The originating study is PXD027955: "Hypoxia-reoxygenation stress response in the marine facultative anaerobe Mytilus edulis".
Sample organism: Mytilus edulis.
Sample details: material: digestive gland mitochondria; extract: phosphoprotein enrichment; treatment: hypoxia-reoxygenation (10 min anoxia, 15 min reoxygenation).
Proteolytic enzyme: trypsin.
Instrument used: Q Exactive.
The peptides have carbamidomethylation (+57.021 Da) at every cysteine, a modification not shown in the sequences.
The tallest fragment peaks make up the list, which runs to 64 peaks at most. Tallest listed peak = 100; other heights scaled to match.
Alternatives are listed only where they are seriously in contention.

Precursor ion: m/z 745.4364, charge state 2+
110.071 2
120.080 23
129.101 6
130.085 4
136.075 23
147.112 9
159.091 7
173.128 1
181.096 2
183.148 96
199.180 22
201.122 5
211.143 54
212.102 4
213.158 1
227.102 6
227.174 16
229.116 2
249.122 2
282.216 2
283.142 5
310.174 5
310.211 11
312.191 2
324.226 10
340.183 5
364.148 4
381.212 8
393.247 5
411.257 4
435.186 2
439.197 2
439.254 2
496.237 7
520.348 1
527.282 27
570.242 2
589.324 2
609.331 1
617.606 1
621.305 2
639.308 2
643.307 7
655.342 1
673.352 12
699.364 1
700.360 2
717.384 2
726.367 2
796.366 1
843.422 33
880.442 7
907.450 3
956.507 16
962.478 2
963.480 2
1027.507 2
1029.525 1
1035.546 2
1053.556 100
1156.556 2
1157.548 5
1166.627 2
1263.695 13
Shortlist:
1) LLPIPLVTFDAYK (almost certain, 99%)
Modified residues: none | Monoisotopic mass: 1488.8592 Da | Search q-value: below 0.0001 | Source protein: Beta-chimaerin (MEDL_15846, A0A8S3R277) | Protein positions: 372-384 | Taxon: Mytilus edulis | Observed mass: 1488.858 Da
Assignments: [(147.112, "y(1)"), (310.174, "y(2)"), (381.212, "y(3)"), (496.237, "y(4)"), (643.307, "y(5)"), (843.422, "y(7)"), (956.507, "y(8)"), (1053.556, "y(9)"), (527.282, "y(9)^2+"), (1263.695, "y(11)"), (227.174, "b(2)"), (324.226, "b(3)"), (129.101, "y(1)-18"), (130.085, "y(1)-17"), (1035.546, "y(9)-18"), (199.180, "a(2)"), (173.128, "int VT-28"), (183.148, "int LP-28"), (201.122, "int VT"), (211.143, "int LP"), (213.158, "int LV"), (249.122, "int TF"), (310.211, "int PLV"), (364.148, "int TFD"), (411.257, "int PLVT"), (435.186, "int TFDA"), (520.348, "int PIPLV"), (673.352, "int PLVTFD"), (120.080, "imm. F"), (136.075, "imm. Y")]